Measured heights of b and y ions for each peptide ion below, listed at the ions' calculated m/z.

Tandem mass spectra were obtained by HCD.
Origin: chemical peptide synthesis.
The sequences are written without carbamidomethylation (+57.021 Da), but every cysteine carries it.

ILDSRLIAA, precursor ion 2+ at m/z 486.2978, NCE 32
161.09 = 16 y2
227.18 = 16 b2
293.17 = 2 b5++
342.20 = 2 b3
349.71 = 4 b6++
543.36 = 2 y5
585.34 = 13 b5
630.39 = 32 y6
698.42 = 18 b6
745.42 = 100 y7
811.50 = 13 b7
858.50 = 36 y8
882.54 = 3 b8

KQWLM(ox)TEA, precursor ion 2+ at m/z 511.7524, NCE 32
219.10 = 9 y2
257.16 = 21 b2
320.15 = 14 y3
352.18 = 36 b5++
443.24 = 31 b3
467.18 = 12 y4
556.32 = 100 b4
703.36 = 53 b5
804.41 = 36 b6
933.45 = 16 b7

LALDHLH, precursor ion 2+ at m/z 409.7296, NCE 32
156.08 = 100 y1
185.13 = 84 b2
261.13 = 7 y4++
269.16 = 75 y2
317.67 = 38 y5++
353.19 = 32 y6++
406.22 = 66 y3
413.24 = 3 b4
521.25 = 81 y4
550.30 = 86 b5
634.33 = 85 y5
705.37 = 87 y6